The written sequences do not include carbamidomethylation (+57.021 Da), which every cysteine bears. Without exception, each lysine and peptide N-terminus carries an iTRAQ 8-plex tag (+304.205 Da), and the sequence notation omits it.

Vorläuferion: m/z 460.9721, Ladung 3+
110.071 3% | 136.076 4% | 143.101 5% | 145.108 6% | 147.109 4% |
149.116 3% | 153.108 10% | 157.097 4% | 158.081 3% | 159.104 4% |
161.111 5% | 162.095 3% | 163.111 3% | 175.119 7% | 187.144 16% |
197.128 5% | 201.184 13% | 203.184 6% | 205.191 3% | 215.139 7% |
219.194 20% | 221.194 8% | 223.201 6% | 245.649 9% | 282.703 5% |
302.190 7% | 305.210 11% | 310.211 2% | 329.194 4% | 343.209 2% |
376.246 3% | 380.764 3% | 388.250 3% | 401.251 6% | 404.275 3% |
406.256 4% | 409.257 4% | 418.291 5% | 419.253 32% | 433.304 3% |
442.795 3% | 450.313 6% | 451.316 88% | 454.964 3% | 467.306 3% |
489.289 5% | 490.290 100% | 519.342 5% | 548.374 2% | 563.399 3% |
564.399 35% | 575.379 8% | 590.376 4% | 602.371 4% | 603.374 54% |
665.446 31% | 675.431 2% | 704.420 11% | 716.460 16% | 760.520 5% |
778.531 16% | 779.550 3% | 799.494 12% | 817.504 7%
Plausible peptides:
1. NAILTLK (firm, 99%)
Modified residues: only the fixed ones; Chemical formula: C49[13C]14H113N15[15N]2O16; Bond coverage: 6 of 6; Protein: Tryptophan synthase beta chain-like PALP domain-containing protein (PHATRDRAFT_19518, B7FV67); Protein positions: 126-132; Organism: Phaeodactylum tricornutum; Observed mass: 1379.894 Da; Order not shown by the fragments: none
Assignments:
* 187.144 = int LT-CO
* 197.128 = int LT-H2O
* 215.139 = int LT
* 282.703 = y2²⁺
* 305.210 = whole tag
* 380.764 = y4-H2O²⁺
* 419.253 = b1
* 433.304 = y1-H2O
* 451.316 = y1
* 454.964 = parent-H2O³⁺
* 490.290 = b2
* 564.399 = y2
* 575.379 = a3
* 603.374 = b3
* 665.446 = y3
* 716.460 = b4
* 760.520 = y4-H2O
* 778.531 = y4
* 799.494 = b5-H2O
* 817.504 = b5

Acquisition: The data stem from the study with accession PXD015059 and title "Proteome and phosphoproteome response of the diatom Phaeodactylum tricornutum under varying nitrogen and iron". This sample is of Phaeodactylum tricornutum origin. Sample details: material: cells. Cleaved with trypsin. Which instrument? LTQ Orbitrap Velos.